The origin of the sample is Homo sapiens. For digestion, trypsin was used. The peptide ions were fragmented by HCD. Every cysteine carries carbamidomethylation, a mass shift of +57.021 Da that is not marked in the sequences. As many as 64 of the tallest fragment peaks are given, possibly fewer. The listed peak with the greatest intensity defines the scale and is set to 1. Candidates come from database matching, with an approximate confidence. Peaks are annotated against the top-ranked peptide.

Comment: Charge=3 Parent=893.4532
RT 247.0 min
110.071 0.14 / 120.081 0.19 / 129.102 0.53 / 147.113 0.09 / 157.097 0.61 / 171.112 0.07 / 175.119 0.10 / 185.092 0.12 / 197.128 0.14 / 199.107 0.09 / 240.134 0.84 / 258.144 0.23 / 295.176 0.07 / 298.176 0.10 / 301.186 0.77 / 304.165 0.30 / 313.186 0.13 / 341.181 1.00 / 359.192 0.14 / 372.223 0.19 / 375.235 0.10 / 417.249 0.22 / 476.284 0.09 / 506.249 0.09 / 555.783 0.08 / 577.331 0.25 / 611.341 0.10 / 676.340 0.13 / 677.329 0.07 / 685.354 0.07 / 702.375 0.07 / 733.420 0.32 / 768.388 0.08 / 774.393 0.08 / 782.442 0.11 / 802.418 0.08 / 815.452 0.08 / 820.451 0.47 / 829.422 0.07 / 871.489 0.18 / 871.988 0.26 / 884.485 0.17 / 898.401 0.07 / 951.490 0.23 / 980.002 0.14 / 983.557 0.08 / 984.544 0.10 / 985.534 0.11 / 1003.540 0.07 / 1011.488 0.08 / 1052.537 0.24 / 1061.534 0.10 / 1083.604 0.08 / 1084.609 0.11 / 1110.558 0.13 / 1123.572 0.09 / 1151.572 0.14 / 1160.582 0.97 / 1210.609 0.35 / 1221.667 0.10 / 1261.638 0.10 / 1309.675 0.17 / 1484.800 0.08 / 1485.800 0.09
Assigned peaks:
| m/z | ion |
|---|---|
| 175.12 | y1 +R |
| 375.24 | y3 +SL |
| 476.28 | y4 +T |
| 577.33 | y5 +T |
| 733.42 | y7 +GV |
| 820.45 | y8 +S |
| 951.49 | y9 +M |
| 1052.54 | y10 +T |
| 1123.57 | y11 +A |
| 1210.61 | y12 +S |
| 1309.68 | y13 +V |
| 980.00 | y19(2+) |
| 1061.53 | y20(2+) +Y |
| 1160.58 | y22(2+) +PT |
| 1261.64 | y24(2+) +TT |
| 157.10 | b1 +[Carbamyl]-L |
| 258.14 | b2 +T |
| 359.19 | b3 +T |
| 1151.57 | y22-18(2+) |
| 240.13 | b2-18 |
| 341.18 | b3-18 |
| 676.34 | b12-18(2+) |
| 129.10 | a1 |
| 171.11 | int(TP-28) |
| 199.11 | int(TP) |
| 110.07 | imm. H |
Putative peptide: [Carbamyl]-LTTPTYGDLNHLVSATMSGVTTSLR
Reliability: 99%
Mods: carbamylation on the N-terminus
Elemental formula: C114H188N32O40S
Monoisotopic mass: 2677.3381 Da
Protein match: Tubulin beta-6 chain (TUBB6, Q9BUF5)
Position in protein: 217-241
Organism: Homo sapiens
Neutral mass: 2677.338 Da
Stretches of unproven order: P4-T5, G7-L12, G19-V20, S23-L24